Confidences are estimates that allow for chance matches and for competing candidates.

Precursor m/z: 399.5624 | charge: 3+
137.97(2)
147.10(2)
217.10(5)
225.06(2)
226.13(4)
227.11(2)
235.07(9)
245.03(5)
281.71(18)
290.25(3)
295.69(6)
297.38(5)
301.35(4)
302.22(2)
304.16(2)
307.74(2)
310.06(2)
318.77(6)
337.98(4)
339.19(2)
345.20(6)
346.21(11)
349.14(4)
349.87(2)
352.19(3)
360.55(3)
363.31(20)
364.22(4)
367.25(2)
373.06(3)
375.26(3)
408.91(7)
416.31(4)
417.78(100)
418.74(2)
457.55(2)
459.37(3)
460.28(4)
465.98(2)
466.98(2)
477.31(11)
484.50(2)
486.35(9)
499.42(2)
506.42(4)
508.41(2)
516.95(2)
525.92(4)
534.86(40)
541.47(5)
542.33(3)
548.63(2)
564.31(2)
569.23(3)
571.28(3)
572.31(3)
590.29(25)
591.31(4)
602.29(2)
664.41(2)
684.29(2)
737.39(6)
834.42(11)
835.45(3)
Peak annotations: y1 147.10, y3 349.14, y4 477.31, y5 590.29, y6 737.39, y7 834.42, y7++ 417.78, y8++ 486.35, y9++ 534.86, b2 226.13, b3 363.31, b4 460.28, b5++ 304.16, b3-H2O 345.20, b3-NH3 346.21, b6-H2O+++ or b6-NH3+++ 235.07, b3 M+1 364.22, y5 M+1 591.31, y7 M+1 835.45
Best candidate: KPHPFLQTTK
Match confidence: 0.99
Alternative assignments: none found
Modified residues: none
Theoretical neutral mass: 1195.6713 Da
Mass error: -5.0 ppm
Bond coverage: 8 of 9
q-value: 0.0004
Taxon: Mus musculus
Observed mass: 1195.665 Da
Order taken from the database: none

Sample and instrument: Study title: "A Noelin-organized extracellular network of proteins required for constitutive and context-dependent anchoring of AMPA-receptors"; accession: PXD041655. The study's record names Mus musculus and Rattus norvegicus. Conditions of this sample: method: Orbitrap Elite, nanoLC-MS/MS, CID top-10, positive; genotype: wild type; treatment: affinity purification with anti-His-tag antibody. Protease used: trypsin. The method of fragmentation was CID. Low-resolution MS/MS; allow 0.5 m/z on fragment masses.